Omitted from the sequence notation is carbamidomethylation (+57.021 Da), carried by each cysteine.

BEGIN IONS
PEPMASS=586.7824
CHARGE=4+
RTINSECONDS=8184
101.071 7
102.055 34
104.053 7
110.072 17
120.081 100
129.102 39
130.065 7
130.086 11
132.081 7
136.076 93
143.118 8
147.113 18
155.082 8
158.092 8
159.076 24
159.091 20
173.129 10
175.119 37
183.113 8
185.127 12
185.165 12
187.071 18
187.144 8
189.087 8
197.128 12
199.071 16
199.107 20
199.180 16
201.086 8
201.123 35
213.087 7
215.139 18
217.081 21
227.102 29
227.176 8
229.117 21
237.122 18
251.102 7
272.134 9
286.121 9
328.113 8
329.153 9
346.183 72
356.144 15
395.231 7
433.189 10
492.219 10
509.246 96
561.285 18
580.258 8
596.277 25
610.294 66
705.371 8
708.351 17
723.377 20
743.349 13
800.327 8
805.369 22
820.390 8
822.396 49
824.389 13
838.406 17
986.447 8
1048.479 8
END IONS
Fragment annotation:
y1	175.119
y3	346.183
y4	509.246
y5	610.294
y6	723.377
y7	838.406
b5	561.285
b6	708.351
b7	822.396
y1-NH3	158.092
y2-NH3	272.134
y3-NH3	329.153
y4-NH3	492.219
y6-H2O	705.371
y7-H2O	820.390
b7-NH3	805.369
internal PG	155.082
internal LT-CO	187.144
internal ES-CO	189.087
internal LT-H2O	197.128
internal ES-H2O	199.071
internal PE-CO	199.107
internal LD-CO	201.123
internal LT	215.139
internal ES	217.081
internal PE	227.102
internal LD	229.117
internal PGM	286.121
internal PEE	356.144
internal PGMF	433.189
internal PGMFF	580.258
Imm-E	102.055
Imm-M	104.053
Imm-F	120.081
Imm-Y	136.076
Likeliest peptide: KPGMFFNPEESELDLTYGNR (prob. 0.99)
Molecular formula: C104H154N26O34S | Intensity explained: 72% | Bond coverage: 9 of 19 | Organism: Homo sapiens | Observed mass: 2343.100 Da

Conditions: In terms of species, the sample is from Homo sapiens. Sample conditions: material: breast tumour tissue (FFPE) spiked with super-SILAC mix. The proteins had been digested by trypsin. Fragmentation type: HCD.